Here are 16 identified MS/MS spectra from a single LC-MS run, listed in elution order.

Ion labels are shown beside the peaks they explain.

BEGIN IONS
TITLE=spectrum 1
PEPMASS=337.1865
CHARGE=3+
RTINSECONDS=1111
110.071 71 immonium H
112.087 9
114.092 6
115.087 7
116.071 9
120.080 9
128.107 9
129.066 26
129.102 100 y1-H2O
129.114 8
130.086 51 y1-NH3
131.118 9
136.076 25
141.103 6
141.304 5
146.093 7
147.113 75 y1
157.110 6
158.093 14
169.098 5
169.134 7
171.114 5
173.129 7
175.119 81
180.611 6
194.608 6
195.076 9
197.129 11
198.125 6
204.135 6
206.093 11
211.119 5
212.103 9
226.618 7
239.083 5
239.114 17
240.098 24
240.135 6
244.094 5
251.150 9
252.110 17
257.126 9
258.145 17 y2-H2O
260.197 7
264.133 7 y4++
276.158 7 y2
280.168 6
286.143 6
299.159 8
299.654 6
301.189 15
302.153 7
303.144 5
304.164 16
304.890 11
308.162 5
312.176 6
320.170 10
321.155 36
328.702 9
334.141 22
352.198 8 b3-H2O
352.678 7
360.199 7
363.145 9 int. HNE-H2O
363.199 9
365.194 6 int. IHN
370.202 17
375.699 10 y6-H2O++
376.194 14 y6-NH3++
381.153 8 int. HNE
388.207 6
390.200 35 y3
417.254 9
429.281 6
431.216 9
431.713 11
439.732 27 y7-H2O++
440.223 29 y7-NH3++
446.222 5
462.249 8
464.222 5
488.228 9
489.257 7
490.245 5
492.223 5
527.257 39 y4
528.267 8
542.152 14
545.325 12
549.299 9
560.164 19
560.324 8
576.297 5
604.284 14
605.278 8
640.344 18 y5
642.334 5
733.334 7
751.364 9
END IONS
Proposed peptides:
1) IQQIHNEK 0.99
Mods: none
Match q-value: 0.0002
Protein: K Homology domain-containing protein (A0A8R2QUL6)

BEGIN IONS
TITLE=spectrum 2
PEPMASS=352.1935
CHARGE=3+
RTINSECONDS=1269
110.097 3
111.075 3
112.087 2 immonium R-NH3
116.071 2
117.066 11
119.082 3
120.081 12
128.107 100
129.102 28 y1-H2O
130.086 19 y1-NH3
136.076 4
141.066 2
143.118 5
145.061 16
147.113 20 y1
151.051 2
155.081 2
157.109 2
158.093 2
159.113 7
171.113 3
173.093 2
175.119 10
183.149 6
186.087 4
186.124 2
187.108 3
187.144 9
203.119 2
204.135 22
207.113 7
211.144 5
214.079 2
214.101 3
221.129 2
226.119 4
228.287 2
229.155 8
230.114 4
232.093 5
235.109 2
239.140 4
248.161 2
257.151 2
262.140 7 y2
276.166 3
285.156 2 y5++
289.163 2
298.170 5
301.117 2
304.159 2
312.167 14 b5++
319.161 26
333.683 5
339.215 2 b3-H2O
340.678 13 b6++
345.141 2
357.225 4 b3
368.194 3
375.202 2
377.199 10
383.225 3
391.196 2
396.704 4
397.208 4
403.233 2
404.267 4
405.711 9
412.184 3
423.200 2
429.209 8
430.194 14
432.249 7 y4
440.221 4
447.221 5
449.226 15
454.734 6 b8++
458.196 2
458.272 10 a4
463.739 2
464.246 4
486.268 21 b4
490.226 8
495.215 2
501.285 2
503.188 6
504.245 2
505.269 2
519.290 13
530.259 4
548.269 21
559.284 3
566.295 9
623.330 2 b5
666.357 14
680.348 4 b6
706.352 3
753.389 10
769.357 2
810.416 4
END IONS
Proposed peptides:
1) RISEHGLDK 0.99
Mods: none
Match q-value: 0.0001
Protein: B3/B4 tRNA-binding domain-containing protein (A0A8R1WIQ6)

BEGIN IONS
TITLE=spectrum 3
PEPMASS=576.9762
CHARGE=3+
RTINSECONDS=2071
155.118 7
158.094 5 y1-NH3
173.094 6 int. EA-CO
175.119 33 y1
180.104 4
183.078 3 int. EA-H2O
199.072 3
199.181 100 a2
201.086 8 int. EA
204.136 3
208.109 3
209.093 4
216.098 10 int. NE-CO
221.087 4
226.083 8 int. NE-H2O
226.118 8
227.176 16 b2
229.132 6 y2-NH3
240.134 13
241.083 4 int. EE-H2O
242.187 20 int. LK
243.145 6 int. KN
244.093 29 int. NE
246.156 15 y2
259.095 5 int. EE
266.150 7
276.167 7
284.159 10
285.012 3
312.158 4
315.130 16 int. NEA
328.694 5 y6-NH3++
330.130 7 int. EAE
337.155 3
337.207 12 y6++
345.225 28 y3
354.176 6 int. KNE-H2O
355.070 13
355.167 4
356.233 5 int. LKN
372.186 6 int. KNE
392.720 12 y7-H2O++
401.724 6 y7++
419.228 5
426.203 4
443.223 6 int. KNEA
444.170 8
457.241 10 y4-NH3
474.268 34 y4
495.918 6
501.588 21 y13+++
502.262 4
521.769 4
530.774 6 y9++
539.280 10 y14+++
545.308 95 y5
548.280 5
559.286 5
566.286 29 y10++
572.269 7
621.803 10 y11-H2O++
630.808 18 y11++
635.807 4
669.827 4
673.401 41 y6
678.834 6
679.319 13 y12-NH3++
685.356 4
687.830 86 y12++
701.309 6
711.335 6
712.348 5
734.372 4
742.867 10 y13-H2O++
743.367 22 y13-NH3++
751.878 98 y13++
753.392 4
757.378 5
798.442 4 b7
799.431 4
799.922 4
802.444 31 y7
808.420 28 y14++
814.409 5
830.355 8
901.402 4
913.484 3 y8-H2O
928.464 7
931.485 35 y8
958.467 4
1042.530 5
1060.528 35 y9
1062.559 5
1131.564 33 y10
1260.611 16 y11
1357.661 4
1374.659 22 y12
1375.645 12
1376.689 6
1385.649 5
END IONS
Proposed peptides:
1) ILKNEAEEEKAEVAR 0.99
Mods: none
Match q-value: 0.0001
Protein: T-complex protein 1 subunit beta (Q2F6C2)

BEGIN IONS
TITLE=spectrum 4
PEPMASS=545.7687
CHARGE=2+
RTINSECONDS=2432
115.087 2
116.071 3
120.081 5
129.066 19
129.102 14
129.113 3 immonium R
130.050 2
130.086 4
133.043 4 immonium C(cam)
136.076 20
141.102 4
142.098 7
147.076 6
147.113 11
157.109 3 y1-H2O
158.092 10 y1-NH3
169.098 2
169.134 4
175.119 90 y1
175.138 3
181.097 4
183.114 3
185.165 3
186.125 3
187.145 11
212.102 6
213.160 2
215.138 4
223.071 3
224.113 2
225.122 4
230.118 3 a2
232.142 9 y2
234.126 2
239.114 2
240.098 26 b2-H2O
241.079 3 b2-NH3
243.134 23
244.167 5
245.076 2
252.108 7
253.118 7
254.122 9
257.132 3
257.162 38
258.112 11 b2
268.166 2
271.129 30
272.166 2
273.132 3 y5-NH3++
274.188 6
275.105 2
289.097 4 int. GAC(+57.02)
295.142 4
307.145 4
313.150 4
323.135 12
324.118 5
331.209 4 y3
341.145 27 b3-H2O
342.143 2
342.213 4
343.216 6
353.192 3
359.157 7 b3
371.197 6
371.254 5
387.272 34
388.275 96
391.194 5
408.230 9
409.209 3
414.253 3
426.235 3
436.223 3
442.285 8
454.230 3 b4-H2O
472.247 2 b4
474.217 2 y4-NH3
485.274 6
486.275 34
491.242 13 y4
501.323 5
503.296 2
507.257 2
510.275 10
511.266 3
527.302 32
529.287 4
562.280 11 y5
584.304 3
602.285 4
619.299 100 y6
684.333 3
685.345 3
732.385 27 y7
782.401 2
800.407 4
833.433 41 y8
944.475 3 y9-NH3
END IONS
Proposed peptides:
1) EQTIGAC(+57.02)VGR 0.99
Mods: carbamidomethylation on C7
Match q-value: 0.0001
Protein: ATP-citrate synthase (A0A8R2R5N8)

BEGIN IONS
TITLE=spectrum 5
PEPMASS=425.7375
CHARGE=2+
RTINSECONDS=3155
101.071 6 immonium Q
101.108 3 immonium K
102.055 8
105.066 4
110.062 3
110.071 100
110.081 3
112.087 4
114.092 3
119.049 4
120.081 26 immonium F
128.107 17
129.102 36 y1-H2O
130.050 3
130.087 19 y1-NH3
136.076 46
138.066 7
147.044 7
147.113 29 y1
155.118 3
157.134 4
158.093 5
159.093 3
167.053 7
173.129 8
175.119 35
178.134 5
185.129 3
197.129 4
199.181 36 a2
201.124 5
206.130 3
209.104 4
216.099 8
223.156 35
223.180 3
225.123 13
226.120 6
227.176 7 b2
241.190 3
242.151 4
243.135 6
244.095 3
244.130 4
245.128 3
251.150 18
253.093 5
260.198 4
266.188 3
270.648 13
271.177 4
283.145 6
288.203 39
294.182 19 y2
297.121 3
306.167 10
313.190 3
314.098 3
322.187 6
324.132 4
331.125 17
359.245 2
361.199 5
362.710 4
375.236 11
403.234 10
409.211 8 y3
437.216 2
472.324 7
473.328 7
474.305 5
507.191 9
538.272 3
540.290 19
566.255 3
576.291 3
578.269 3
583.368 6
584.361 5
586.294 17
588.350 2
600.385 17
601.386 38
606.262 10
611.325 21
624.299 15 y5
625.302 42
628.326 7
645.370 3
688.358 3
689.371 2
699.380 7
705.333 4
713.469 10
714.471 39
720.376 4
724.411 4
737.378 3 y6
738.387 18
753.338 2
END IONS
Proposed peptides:
1) LLSQDFK 0.90
Mods: none
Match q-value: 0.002

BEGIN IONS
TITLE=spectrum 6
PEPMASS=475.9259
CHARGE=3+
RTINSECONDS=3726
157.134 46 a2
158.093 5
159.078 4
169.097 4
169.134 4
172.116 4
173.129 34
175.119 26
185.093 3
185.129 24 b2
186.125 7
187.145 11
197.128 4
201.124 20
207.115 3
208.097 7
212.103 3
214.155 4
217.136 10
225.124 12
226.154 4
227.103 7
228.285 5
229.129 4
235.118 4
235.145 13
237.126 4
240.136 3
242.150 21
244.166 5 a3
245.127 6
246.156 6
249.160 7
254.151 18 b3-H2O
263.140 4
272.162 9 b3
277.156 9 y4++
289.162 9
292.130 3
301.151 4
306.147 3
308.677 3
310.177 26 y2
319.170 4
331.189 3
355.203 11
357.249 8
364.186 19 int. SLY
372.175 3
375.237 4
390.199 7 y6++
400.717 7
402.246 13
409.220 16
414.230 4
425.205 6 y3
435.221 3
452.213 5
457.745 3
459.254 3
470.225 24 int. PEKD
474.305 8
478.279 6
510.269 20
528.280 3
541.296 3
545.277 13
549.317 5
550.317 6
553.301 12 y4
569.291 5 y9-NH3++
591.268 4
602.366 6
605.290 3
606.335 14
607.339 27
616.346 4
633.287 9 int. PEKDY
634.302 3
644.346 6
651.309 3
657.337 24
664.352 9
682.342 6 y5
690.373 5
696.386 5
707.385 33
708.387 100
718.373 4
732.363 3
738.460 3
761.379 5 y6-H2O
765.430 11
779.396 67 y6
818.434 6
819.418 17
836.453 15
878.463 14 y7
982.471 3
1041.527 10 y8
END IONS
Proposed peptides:
1) LASLYVPEKDYK 0.99
Mods: none
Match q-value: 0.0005
Protein: Guanine nucleotide-binding protein subunit beta-like protein 1 (101741482, A0A8R1WGK0)

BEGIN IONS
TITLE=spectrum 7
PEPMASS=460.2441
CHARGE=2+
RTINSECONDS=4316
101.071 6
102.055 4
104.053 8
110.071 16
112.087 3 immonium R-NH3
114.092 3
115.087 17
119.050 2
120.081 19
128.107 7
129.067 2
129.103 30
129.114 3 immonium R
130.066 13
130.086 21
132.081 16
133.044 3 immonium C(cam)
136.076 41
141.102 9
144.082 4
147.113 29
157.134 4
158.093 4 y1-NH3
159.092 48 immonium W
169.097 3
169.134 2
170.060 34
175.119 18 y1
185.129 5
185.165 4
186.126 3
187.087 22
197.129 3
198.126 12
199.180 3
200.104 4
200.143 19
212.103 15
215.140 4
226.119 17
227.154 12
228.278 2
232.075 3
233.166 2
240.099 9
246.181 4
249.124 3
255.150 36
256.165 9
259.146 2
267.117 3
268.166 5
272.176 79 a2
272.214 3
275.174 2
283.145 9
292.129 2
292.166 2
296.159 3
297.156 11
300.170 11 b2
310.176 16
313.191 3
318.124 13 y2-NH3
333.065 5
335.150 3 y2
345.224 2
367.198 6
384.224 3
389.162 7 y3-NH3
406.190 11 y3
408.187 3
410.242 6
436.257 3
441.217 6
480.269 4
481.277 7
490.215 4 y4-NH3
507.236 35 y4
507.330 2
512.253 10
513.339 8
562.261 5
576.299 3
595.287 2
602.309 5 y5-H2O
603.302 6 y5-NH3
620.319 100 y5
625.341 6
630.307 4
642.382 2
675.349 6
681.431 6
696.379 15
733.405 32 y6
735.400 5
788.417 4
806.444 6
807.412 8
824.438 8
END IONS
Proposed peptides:
1) WILTAC(+57.02)R 0.99
Mods: carbamidomethylation on C6
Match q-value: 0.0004
Protein: Proteasomal ATPase-associated factor 1 (A0A8R2ANJ9)

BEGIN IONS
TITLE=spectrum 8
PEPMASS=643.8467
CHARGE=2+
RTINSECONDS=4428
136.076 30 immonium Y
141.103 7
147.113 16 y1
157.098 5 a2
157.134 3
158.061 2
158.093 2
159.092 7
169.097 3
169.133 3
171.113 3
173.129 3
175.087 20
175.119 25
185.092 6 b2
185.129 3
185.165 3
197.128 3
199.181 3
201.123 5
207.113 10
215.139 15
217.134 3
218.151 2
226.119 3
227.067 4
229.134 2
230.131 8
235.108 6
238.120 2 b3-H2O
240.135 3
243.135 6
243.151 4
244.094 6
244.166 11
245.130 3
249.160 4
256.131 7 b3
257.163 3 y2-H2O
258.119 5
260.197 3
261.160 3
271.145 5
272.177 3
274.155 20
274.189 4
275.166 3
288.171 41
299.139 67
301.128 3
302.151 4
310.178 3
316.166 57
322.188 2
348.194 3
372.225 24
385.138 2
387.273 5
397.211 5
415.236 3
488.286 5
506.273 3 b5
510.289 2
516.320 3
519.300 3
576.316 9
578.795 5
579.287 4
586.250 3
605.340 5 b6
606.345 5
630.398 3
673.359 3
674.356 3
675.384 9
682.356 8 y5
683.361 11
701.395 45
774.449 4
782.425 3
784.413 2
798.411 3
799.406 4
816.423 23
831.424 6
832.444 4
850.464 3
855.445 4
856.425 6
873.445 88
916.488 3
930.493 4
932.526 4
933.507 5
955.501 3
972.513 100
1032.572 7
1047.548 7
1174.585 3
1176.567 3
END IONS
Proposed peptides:
1) SPALHVPFYQK 0.90
Mods: none
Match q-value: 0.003

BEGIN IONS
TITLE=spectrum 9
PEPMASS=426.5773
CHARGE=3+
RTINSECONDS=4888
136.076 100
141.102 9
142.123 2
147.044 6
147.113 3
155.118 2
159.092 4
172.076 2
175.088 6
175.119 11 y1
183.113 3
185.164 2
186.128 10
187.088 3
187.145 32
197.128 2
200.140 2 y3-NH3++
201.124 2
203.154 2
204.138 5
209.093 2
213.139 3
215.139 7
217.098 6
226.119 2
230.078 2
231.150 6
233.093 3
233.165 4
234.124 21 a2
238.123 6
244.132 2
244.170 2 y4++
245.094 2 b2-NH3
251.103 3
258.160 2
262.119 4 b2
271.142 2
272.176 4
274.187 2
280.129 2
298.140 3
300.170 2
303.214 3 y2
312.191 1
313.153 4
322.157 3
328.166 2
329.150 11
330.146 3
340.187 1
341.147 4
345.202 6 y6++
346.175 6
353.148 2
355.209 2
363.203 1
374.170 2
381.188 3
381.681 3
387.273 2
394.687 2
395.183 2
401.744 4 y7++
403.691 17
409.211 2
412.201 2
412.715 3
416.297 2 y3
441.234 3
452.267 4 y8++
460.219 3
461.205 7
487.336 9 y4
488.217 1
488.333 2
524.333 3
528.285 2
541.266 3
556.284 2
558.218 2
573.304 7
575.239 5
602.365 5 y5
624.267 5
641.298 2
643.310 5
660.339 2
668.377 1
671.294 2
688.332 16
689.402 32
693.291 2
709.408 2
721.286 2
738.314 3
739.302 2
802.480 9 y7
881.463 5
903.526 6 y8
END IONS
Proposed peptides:
1) NFITISDALKR 0.99
Mods: none
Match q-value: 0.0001

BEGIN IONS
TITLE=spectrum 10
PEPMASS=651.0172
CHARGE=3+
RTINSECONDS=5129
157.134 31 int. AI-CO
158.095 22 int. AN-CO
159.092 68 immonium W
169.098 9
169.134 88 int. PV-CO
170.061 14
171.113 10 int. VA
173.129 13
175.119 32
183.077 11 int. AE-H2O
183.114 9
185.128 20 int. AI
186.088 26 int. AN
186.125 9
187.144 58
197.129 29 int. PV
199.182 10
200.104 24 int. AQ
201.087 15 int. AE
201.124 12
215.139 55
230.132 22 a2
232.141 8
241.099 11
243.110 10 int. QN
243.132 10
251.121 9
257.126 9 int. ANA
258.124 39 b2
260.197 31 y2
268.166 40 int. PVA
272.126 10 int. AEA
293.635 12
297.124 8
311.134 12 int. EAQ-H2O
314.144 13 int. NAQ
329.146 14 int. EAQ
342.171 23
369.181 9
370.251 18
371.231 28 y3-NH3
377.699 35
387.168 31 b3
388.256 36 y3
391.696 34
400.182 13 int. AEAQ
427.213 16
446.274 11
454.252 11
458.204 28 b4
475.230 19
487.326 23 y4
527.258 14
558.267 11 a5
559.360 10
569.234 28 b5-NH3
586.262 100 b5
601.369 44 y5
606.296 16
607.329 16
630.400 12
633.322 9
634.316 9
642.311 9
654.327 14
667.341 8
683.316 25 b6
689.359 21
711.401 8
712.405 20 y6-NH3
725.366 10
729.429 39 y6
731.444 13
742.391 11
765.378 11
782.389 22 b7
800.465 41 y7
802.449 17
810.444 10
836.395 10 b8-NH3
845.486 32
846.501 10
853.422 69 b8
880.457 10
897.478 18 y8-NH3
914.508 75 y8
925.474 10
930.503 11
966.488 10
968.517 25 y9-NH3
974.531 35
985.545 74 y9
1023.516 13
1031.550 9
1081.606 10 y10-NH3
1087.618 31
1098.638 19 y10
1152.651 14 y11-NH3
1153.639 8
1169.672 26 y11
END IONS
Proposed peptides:
1) WAEAQPVAIANAQNVQLK 0.99
Mods: none
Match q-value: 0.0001
Protein: HORMA domain-containing protein (A0A8R2AHF2)
Probably mixed in: TLLENTAITIGR, 2+, precursor 651.37. Ions: 175.119 is y1, 215.139 is b2, 232.141 is y2, 446.274 is y4, 559.360 is y5, 731.444 is y7, 845.486 is y8, 974.531 is y9, 1087.618 is y10

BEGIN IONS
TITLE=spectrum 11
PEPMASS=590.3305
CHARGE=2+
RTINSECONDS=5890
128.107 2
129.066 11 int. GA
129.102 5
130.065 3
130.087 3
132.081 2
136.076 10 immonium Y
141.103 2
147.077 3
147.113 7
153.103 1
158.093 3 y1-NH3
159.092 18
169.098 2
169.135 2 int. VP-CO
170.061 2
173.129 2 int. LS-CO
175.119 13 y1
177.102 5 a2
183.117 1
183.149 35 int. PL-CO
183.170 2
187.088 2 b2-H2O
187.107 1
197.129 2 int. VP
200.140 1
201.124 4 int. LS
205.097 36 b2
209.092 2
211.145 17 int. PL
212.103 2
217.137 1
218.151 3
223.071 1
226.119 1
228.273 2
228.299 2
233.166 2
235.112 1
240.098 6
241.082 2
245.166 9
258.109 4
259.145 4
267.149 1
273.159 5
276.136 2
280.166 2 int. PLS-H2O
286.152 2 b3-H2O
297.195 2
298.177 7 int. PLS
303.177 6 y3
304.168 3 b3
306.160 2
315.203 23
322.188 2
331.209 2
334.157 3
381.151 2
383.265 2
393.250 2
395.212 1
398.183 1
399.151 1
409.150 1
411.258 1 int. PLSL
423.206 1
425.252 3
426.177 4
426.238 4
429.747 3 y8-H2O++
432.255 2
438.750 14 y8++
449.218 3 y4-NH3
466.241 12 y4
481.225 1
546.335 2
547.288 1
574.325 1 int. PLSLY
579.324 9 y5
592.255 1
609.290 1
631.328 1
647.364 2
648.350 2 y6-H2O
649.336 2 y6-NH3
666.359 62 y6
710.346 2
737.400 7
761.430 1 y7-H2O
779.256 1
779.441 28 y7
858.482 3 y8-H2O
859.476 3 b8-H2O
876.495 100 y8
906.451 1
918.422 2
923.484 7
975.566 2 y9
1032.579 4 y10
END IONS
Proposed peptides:
1) FGVPLSLYGAR 0.99
Mods: none
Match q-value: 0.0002
Protein: 3-hydroxypropionyl-coenzyme A dehydratase (101740084, A0A8R2AF55)

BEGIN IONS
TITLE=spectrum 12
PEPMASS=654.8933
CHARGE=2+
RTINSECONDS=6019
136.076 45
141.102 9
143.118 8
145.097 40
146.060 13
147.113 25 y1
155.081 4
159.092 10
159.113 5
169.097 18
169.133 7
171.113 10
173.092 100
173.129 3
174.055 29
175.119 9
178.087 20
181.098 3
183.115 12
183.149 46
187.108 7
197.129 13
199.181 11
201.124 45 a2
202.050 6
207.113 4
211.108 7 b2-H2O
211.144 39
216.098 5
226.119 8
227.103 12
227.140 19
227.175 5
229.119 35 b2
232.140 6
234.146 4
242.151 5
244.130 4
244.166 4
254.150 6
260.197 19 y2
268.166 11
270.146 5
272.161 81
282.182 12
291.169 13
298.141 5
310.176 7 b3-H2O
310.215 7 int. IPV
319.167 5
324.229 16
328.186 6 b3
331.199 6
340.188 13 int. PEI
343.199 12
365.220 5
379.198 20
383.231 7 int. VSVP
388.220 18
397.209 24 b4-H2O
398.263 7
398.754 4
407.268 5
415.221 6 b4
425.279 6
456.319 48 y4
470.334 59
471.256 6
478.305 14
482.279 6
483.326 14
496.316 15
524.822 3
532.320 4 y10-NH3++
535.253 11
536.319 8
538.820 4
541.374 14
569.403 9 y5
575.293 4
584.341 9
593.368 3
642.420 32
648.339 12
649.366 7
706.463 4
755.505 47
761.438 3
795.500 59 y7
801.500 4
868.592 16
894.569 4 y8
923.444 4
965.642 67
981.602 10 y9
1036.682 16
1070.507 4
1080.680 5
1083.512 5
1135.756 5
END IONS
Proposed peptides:
1) EVVSVPEIPVIK 0.99
Mods: none
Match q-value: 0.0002
Protein: Uncharacterized protein (A0A8R2QW25)
Probably mixed in: TAVAPIITAPIIK, 2+, precursor 654.42. Ions: 173.092 is b2, 272.161 is b3, 343.199 is b4, 470.334 is y4, 541.374 is y5, 642.420 is y6, 755.505 is y7, 868.592 is y8, 965.642 is y9, 1036.682 is y10

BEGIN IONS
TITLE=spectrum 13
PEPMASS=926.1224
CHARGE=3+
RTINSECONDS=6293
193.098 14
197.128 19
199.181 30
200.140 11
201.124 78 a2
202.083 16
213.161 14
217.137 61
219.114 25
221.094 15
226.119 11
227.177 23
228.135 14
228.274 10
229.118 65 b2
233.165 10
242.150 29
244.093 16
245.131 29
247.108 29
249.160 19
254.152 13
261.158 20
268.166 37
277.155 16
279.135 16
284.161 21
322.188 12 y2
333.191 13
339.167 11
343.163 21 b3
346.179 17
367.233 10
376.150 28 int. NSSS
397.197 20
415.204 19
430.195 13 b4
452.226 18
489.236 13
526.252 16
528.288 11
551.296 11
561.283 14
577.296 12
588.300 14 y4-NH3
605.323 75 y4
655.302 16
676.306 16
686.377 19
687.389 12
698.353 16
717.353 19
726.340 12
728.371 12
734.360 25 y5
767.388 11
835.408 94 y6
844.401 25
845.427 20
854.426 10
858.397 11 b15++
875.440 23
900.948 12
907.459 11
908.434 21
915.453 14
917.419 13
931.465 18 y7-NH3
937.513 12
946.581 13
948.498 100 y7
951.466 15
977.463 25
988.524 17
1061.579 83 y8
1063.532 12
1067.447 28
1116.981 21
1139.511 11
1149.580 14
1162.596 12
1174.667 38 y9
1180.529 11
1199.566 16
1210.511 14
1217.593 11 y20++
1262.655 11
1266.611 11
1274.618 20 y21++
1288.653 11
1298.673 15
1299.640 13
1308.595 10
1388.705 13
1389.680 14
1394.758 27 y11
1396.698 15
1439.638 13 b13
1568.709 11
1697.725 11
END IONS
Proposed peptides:
1) VENSSSDKEYDKGYLLLTEPWFR 0.99
Mods: none
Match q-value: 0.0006

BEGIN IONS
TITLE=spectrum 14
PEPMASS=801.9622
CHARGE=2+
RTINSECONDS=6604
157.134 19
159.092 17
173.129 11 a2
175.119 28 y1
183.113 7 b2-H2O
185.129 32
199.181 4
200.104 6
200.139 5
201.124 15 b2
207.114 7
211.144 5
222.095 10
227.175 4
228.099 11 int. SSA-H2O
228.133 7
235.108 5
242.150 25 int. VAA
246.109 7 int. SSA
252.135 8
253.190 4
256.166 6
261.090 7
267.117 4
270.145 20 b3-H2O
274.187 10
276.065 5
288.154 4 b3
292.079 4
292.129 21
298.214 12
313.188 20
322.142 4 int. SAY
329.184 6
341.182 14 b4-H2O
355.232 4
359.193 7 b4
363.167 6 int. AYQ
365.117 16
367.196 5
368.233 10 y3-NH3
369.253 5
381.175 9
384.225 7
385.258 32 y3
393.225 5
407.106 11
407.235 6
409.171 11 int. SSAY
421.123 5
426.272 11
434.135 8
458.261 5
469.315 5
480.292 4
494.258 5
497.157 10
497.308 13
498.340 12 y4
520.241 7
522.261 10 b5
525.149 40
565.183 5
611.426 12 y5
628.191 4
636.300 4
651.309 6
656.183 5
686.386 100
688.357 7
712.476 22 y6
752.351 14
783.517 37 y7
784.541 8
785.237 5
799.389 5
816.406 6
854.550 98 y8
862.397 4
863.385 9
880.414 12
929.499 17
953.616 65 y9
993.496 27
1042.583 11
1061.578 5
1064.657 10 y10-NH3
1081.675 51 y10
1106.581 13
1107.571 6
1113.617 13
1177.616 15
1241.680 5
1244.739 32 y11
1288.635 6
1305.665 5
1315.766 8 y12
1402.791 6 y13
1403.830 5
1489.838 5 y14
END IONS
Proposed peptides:
1) ISSAYQVAATLLPIR 0.99
Mods: none
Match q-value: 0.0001
Protein: GMP synthase (glutamine-hydrolyzing) (A0A8R1WHW2)

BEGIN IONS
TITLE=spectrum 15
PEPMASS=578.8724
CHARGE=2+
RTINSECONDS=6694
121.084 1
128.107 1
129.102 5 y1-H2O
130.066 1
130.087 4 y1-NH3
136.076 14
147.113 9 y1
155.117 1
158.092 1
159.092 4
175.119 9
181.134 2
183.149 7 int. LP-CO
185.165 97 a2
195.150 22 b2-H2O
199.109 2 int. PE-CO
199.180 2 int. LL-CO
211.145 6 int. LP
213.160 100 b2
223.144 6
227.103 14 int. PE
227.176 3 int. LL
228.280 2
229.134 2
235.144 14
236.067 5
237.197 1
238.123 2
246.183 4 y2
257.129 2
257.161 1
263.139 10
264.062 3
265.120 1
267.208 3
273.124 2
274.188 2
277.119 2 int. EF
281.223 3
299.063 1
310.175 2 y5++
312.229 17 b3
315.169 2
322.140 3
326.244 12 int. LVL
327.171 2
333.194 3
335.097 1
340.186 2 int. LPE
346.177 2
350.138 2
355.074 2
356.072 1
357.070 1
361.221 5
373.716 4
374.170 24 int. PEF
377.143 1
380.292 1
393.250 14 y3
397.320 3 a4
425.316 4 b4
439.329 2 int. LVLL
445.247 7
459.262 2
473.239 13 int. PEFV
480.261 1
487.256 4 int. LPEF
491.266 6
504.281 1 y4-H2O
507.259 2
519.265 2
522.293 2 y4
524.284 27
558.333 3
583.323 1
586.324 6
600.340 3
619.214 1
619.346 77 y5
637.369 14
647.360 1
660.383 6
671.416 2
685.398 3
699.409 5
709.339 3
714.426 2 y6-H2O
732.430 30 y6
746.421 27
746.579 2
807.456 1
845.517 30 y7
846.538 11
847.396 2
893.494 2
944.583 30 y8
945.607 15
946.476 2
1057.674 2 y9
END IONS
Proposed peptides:
1) VLVLLPEFVK 0.99
Mods: none
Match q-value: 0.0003

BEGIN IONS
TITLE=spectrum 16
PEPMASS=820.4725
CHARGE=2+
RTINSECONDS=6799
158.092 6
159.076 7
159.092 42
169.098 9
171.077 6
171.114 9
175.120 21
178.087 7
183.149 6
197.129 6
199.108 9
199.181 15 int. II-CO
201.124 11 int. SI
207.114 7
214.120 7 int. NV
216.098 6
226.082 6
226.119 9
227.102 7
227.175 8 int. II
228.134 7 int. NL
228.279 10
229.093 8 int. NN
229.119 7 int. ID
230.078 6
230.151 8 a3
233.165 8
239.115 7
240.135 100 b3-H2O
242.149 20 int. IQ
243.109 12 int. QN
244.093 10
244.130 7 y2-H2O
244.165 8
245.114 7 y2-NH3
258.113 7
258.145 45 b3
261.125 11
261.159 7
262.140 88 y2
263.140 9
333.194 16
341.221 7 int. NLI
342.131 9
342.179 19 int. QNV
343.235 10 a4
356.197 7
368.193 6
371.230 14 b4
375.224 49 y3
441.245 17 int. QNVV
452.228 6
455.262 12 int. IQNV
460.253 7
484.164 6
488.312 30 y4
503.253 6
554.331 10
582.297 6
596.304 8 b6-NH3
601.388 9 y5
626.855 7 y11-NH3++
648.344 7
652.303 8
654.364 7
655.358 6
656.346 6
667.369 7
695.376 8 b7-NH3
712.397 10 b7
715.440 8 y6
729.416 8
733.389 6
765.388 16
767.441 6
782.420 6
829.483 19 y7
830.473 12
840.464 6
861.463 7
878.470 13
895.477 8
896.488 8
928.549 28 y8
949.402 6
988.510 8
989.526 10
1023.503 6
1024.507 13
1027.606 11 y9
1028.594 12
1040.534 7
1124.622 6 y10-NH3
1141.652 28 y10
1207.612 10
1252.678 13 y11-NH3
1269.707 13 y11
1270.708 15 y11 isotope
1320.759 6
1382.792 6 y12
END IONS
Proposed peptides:
1) GSIIQNVVNNLIIDK 0.99
Mods: none
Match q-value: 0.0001

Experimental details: The sample is from Bombyx mori. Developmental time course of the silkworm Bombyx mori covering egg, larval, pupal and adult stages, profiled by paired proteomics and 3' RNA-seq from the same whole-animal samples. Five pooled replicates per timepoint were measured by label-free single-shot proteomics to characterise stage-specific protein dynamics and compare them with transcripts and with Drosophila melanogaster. The sample: material: whole animal; time: egg, freshly laid (white); stage: egg. Proteins were digested with trypsin. The instrument was Orbitrap Exploris 480, and the fragmentation method was HCD.